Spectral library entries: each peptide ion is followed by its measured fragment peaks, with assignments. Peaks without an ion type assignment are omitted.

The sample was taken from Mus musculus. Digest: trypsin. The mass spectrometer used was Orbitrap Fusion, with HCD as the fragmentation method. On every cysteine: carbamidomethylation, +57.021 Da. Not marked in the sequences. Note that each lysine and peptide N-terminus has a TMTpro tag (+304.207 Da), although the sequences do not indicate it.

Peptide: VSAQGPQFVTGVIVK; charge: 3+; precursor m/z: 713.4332
```text
* 120.081 297 Imm-F
* 226.119 256 internal-PQ
* 283.141 158 internal-QGP
* 305.215 163 whole tag
* 404.284 144 b1
* 451.321 999 y1
* 550.390 559 y2
* 562.354 188 b3
* 663.474 284 y3
* 690.412 455 b4
* 747.434 449 b5
* 920.611 155 y6
* 972.547 210 b7
```
Reliability: 99%

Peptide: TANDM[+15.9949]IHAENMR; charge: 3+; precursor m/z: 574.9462
```text
* 110.072 745 Imm-H
* 175.120 197 y1
* 379.176 323 y6++
* 406.265 263 b1
* 477.298 259 b2
* 549.247 205 y4
* 553.616 359 parent-CH4SO+++
* 591.348 233 b3
* 620.286 999 y5
* 706.374 652 b4
* 757.346 725 y6
* 789.412 350 b5-CH4SO
* 853.408 313 b5
```
Reliability: 99%

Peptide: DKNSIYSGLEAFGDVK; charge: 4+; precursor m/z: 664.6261
```text
* 102.055 66 Imm-E
* 120.081 513 Imm-F
* 136.076 110 Imm-Y
* 305.215 95 whole tag
* 320.125 100 internal-FGD
* 420.242 56 b1
* 451.321 857 y1
* 518.309 64 b4-H2O++
* 527.315 286 b4++
* 550.389 332 y2
* 574.852 76 b5-H2O++
* 583.856 649 b5++
* 699.894 55 b7-H2O++
* 708.903 242 b7++
* 722.438 405 y4
* 728.409 235 b8-H2O++
* 737.415 999 b8++
* 793.957 381 b9++
* 858.478 413 b10++
* 869.507 166 y5
* 893.996 168 b11++
```
Reliability: 99%

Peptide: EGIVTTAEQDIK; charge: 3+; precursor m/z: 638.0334
```text
* 102.055 139 Imm-E
* 305.216 136 whole tag
* 451.322 999 y1
* 491.281 156 b2
* 564.406 327 y2
* 576.370 122 a3
* 604.365 634 b3
* 679.433 232 y3
* 703.433 381 b4
* 790.468 82 y4-NH3
* 804.476 89 b5
* 807.491 111 y4
* 887.517 122 b6-H2O
```
Reliability: 99%

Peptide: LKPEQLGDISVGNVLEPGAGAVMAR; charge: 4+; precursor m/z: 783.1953
```text
* 155.082 103 internal-PG
* 175.119 82 y1
* 397.210 88 internal-LEPG
* 415.223 216 y9++
* 425.805 265 b2++
* 538.853 86 b4++
* 602.883 256 b5++
* 604.326 102 y6
* 659.426 253 b6++
* 687.936 70 b7++
* 732.385 202 y8
* 745.450 886 b8++
* 801.992 362 b9++
* 829.437 999 y9
* 836.501 315 b10-H2O++
* 845.506 315 b10++
* 850.607 63 b2
* 886.039 175 b11-H2O++
* 923.552 159 b12++
* 958.479 172 y10
* 980.575 289 b13++
* 1030.107 86 b14++
* 1071.563 368 y11
```
Reliability: 99%